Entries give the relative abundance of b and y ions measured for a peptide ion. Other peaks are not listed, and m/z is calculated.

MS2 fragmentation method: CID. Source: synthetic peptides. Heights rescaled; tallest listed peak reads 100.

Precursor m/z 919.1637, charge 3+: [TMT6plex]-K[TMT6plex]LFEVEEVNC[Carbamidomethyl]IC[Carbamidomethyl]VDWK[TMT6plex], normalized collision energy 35
[
- (376.276 : 22) <y1>
- (424.294 : 3) <b3(2+)>
- (468.744 : 2) <y5(2+)>
- (488.815 : 11) <b4(2+)>
- (538.349 : 7) <b5(2+)>
- (562.355 : 47) <y2>
- (587.428 : 4) <b1>
- (602.871 : 14) <b6(2+)>
- (605.302 : 2) <y7(2+)>
- (662.323 : 2) <y8(2+)>
- (667.392 : 56) <b7(2+)>
- (677.382 : 33) <y3>
- (700.512 : 4) <b2>
- (711.857 : 2) <y9(2+)>
- (716.926 : 46) <b8(2+)>
- (773.948 : 29) <b9(2+)>
- (776.450 : 22) <y4>
- (840.900 : 10) <y11(2+)>
- (847.581 : 5) <b3>
- (853.963 : 33) <b10(2+)>
- (890.434 : 100) <y12(2+)>
- (910.505 : 7) <b11(2+)>
- (936.481 : 51) <y5>
- (954.955 : 2) <y13(2+)>
- (976.623 : 11) <b4>
- (990.520 : 23) <b12(2+)>
- (1040.055 : 17) <b13(2+)>
- (1049.565 : 19) <y6>
- (1075.692 : 8) <b5>
- (1085.031 : 4) <y15(2+)>
- (1097.568 : 46) <b14(2+)>
- (1190.608 : 11) <b15(2+)>
- (1204.734 : 9) <b6>
- (1209.596 : 10) <y7>
- (1323.639 : 16) <y8>
- (1333.777 : 8) <b7>
- (1422.707 : 3) <y9>
- (1432.845 : 9) <b8>
- (1546.888 : 4) <b9>
- (1551.750 : 2) <y10>
- (1680.792 : 8) <y11>
- (1706.919 : 1) <b10>
- (1820.003 : 1) <b11>
]

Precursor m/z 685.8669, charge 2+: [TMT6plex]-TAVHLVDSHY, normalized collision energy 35
[
- (310.637 : 1) <y5(2+)>
- (319.140 : 27) <y2>
- (331.218 : 3) <b1>
- (376.237 : 8) <b5(2+)>
- (402.255 : 9) <b2>
- (406.172 : 27) <y3>
- (425.771 : 7) <b6(2+)>
- (483.285 : 35) <b7(2+)>
- (501.323 : 22) <b3>
- (521.199 : 24) <y4>
- (526.801 : 23) <b8(2+)>
- (595.330 : 100) <b9(2+)>
- (620.267 : 14) <y5>
- (638.382 : 20) <b4>
- (733.352 : 9) <y6>
- (751.466 : 30) <b5>
- (850.535 : 42) <b6>
- (870.410 : 11) <y7>
- (965.562 : 73) <b7>
- (969.479 : 4) <y8>
- (1040.516 : 3) <y9>
- (1052.594 : 30) <b8>
]

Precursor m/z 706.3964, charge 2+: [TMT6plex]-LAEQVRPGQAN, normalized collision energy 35
[
- (332.156 : 2) <y3>
- (343.254 : 38) <b1>
- (371.204 : 2) <y7(2+)>
- (414.291 : 21) <b2>
- (435.233 : 3) <y8(2+)>
- (463.785 : 25) <b6(2+)>
- (486.231 : 36) <y5>
- (512.311 : 3) <b7(2+)>
- (535.273 : 5) <y10(2+)>
- (540.822 : 6) <b8(2+)>
- (543.334 : 44) <b3>
- (604.851 : 27) <b9(2+)>
- (640.370 : 100) <b10(2+)>
- (642.332 : 42) <y6>
- (671.393 : 45) <b4>
- (741.400 : 18) <y7>
- (770.461 : 30) <b5>
- (869.459 : 23) <y8>
- (926.562 : 38) <b6>
- (998.501 : 21) <y9>
- (1023.615 : 2) <b7>
- (1069.538 : 47) <y10>
- (1080.636 : 2) <b8>
- (1208.695 : 2) <b9>
- (1279.732 : 1) <b10>
]

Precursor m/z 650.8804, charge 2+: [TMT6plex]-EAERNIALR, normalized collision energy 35
[
- (288.203 : 3) <y2>
- (358.200 : 4) <b4(2+)>
- (359.240 : 25) <y3>
- (371.738 : 8) <y6(2+)>
- (415.222 : 4) <b5(2+)>
- (430.250 : 10) <b2>
- (436.259 : 2) <y7(2+)>
- (472.324 : 100) <y4>
- (507.283 : 19) <b7(2+)>
- (559.292 : 57) <b3>
- (563.825 : 55) <b8(2+)>
- (586.367 : 38) <y5>
- (715.394 : 14) <b4>
- (742.468 : 36) <y6>
- (829.437 : 9) <b5>
- (871.511 : 2) <y7>
- (942.548 : 18) <y8>
- (1013.558 : 11) <b7>
- (1126.642 : 77) <b8>
]

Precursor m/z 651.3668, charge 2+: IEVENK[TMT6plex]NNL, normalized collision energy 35
[
- (243.134 : 17) <b2>
- (246.145 : 5) <y2>
- (342.202 : 11) <b3>
- (359.226 : 1) <y4(2+)>
- (360.188 : 12) <y3>
- (416.248 : 10) <y5(2+)>
- (471.245 : 23) <b4>
- (471.777 : 17) <b6(2+)>
- (480.769 : 11) <y6(2+)>
- (528.798 : 30) <b7(2+)>
- (530.303 : 72) <y7(2+)>
- (585.288 : 100) <b5>
- (594.825 : 61) <y8(2+)>
- (717.446 : 14) <y4>
- (831.489 : 37) <y5>
- (942.546 : 29) <b6>
- (960.531 : 24) <y6>
- (1056.589 : 10) <b7>
- (1059.600 : 13) <y7>
]

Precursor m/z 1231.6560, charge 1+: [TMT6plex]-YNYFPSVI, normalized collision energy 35
[
- (393.234 : 3) <b1>
- (507.276 : 14) <b2>
- (670.340 : 41) <b3>
- (817.408 : 100) <b4>
- (914.461 : 3) <b5>
- (1001.493 : 14) <b6>
- (1100.561 : 41) <b7>
]

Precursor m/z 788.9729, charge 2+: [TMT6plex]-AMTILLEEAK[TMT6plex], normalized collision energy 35
[
- (301.207 : 23) <b1>
- (376.276 : 50) <y1>
- (432.248 : 30) <b2>
- (447.313 : 62) <y2>
- (533.295 : 49) <b3>
- (576.355 : 61) <y3>
- (646.380 : 73) <b4>
- (705.398 : 72) <y4>
- (759.464 : 100) <b5>
- (818.482 : 73) <y5>
- (872.548 : 61) <b6>
- (931.566 : 79) <y6>
- (1001.590 : 50) <b7>
- (1044.650 : 34) <y7>
- (1130.633 : 49) <b8>
- (1145.698 : 45) <y8>
- (1201.670 : 23) <b9>
- (1276.738 : 29) <y9>
]

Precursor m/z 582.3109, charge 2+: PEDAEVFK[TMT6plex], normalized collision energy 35
[
- (227.103 : 6) <b2>
- (342.130 : 19) <b3>
- (376.276 : 40) <y1>
- (413.167 : 12) <b4>
- (469.263 : 1) <y6(2+)>
- (523.344 : 100) <y2>
- (533.785 : 2) <y7(2+)>
- (542.209 : 29) <b5>
- (622.413 : 44) <y3>
- (641.278 : 37) <b6>
- (751.455 : 25) <y4>
- (788.346 : 12) <b7>
- (822.492 : 8) <y5>
- (937.519 : 18) <y6>
- (1066.562 : 2) <y7>
]

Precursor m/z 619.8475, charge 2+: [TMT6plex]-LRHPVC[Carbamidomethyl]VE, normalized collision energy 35
[
- (247.129 : 3) <y2>
- (343.254 : 5) <b1>
- (367.237 : 6) <b4(2+)>
- (407.159 : 9) <y3>
- (416.771 : 42) <b5(2+)>
- (496.787 : 100) <b6(2+)>
- (499.355 : 22) <b2>
- (506.228 : 13) <y4>
- (546.321 : 52) <b7(2+)>
- (603.281 : 24) <y5>
- (636.414 : 16) <b3>
- (733.467 : 2) <b4>
- (740.340 : 7) <y6>
- (832.535 : 16) <b5>
- (896.441 : 9) <y7>
- (992.566 : 2) <b6>
- (1091.635 : 1) <b7>
]

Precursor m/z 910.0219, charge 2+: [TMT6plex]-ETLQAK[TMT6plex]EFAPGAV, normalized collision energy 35
[
- (343.198 : 6) <y4>
- (359.213 : 1) <b1>
- (414.235 : 4) <y5>
- (460.260 : 3) <b2>
- (524.305 : 1) <y8(2+)>
- (565.353 : 5) <b6(2+)>
- (573.345 : 3) <b3>
- (623.853 : 3) <y10(2+)>
- (629.874 : 9) <b7(2+)>
- (680.395 : 3) <y11(2+)>
- (690.346 : 2) <y7>
- (701.403 : 7) <b4>
- (703.408 : 39) <b8(2+)>
- (730.919 : 3) <y12(2+)>
- (738.927 : 100) <b9(2+)>
- (772.440 : 5) <b5>
- (787.453 : 6) <b10(2+)>
- (815.964 : 21) <b11(2+)>
- (851.482 : 33) <b12(2+)>
- (1047.604 : 3) <y8>
- (1118.641 : 4) <y9>
- (1129.698 : 2) <b6>
- (1246.699 : 2) <y10>
- (1258.741 : 2) <b7>
- (1405.809 : 4) <b8>
- (1460.831 : 2) <y12>
- (1476.846 : 10) <b9>
]